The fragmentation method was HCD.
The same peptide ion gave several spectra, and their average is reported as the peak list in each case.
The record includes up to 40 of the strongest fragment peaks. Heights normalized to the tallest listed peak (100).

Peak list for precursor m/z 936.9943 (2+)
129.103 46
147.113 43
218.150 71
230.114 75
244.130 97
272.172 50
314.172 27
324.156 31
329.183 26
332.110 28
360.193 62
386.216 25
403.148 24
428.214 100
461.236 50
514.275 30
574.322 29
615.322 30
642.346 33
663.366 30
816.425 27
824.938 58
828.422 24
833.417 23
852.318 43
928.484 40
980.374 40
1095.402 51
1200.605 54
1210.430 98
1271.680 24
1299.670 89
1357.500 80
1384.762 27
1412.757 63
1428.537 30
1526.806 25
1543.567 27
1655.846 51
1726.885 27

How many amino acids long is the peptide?
18 residues.

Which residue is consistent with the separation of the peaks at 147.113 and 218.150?
The two peaks differ by 71.037; this matches alanine (A), residue mass 71.037.

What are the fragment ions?
147.113 (y1), 218.150 (y2), 461.236 (y4), 574.322 (y5), 663.366 (y13++), 824.938 (y16++), 833.417 (b7), 1200.605 (b12), 1299.670 (b13), 1412.757 (b14), 1526.806 (b15), 1655.846 (b16), 828.422 (b16++), 1726.885 (b17), 129.103 (y1-H2O), 329.183 (y3-H2O), 816.425 (y16-NH3++), 1271.680 (a13), 1384.762 (a14), 928.484 (precursor-NH3++), 324.156 (internal PPE), 428.214 (internal INEA)

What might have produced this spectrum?
E[-18.0106]LPPEERPAAGAVINEAK
Certainty: 99%
Could also be: -

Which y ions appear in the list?
y1, y2, y4, y5, y13 and y16.

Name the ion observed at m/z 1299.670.
The peak at m/z 1299.670 comes from b13, that is, the first 13 residues (ELPPEERPAAGAV), charge 1+.

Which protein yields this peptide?
Phenylalanine--tRNA ligase alpha subunit (pheS, P08312), residues 47 to 64.

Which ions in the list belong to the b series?
b7, b12, b13, b14, b15, b16 and b17.